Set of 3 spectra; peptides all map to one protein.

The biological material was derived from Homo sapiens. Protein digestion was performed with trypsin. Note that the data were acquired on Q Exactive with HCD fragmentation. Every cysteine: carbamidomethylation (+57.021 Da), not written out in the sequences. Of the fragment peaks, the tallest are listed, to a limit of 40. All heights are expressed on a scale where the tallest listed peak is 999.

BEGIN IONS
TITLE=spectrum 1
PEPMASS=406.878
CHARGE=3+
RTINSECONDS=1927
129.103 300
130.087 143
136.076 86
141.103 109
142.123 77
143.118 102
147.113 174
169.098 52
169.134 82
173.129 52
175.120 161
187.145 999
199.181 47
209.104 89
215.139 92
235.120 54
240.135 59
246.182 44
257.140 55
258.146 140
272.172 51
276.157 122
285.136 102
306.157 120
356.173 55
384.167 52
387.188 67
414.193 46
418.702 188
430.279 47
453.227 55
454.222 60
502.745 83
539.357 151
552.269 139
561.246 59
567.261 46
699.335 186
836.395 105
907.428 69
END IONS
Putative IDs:
- TIPAHFFQ[Deamidated]EK (near certain)
Explained peaks:
  147.113 y1
  276.157 y2
  552.269 y4
  699.335 y5
  836.395 y6
  418.702 y6++
  907.428 y7
  454.222 y7++
  502.745 y8++
  215.139 b2
  129.103 y1-H2O
  130.087 y1-NH3
  258.146 y2-H2O
  387.188 y3-H2O
  187.145 a2
  141.103 internal PA-CO
  169.098 internal PA
  209.104 internal AH
  257.140 internal HF-CO
  285.136 internal HF
  306.157 internal PAH
  356.173 internal AHF
  453.227 internal PAHF
  561.246 internal HFFQ[Deamidated]

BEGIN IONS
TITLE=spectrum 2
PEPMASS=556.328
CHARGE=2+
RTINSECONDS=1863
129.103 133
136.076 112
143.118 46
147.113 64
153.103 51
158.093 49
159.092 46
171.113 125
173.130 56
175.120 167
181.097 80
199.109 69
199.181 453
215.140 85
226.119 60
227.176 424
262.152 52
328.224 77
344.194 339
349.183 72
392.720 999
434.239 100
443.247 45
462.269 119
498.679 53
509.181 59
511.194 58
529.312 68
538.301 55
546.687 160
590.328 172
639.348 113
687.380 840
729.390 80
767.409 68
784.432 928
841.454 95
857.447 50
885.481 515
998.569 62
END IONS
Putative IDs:
- ILTPPQLSSR (near certain)
Explained peaks:
  175.120 y1
  262.152 y2
  349.183 y3
  462.269 y4
  590.328 y5
  687.380 y6
  344.194 y6++
  784.432 y7
  392.720 y7++
  885.481 y8
  443.247 y8++
  998.569 y9
  227.176 b2
  328.224 b3
  158.093 y1-NH3
  767.409 y7-NH3
  434.239 y8-H2O++
  199.181 a2
  171.113 internal TP-CO
  181.097 internal TP-H2O
  199.109 internal TP
  215.140 internal LT
  226.119 internal PQ

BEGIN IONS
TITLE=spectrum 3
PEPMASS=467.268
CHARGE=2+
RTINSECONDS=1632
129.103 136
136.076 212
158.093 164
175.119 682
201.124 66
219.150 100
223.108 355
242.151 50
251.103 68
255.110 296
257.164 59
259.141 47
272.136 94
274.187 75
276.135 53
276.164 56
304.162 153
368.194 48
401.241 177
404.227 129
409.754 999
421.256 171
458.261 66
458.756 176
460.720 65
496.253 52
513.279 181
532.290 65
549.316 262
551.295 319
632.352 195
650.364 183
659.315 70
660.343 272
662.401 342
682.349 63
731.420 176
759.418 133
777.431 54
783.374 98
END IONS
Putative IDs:
- N[Deamidated]RLQFVR (near certain)
Explained peaks:
  175.119 y1
  274.187 y2
  421.256 y3
  549.316 y4
  662.401 y5
  409.754 y6++
  272.136 b2
  513.279 b4
  660.343 b5
  759.418 b6
  158.093 y1-NH3
  257.164 y2-NH3
  404.227 y3-NH3
  532.290 y4-NH3
  401.241 y6-NH3++
  255.110 b2-NH3
  368.194 b3-NH3
  496.253 b4-NH3
  632.352 a5
  731.420 a6
  458.261 precursor-H2O++
  458.756 precursor-NH3++
  242.151 internal LQ
  276.135 internal QF

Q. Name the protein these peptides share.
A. Lengsin (LGSN, Q5TDP6).

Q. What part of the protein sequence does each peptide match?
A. ILTPPQLSSR (63-72), NRLQFVR (83-89), TIPAHFFQEK (103-112).

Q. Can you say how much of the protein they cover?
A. Residues covered: 27; residues in the protein: 509; coverage: 5%.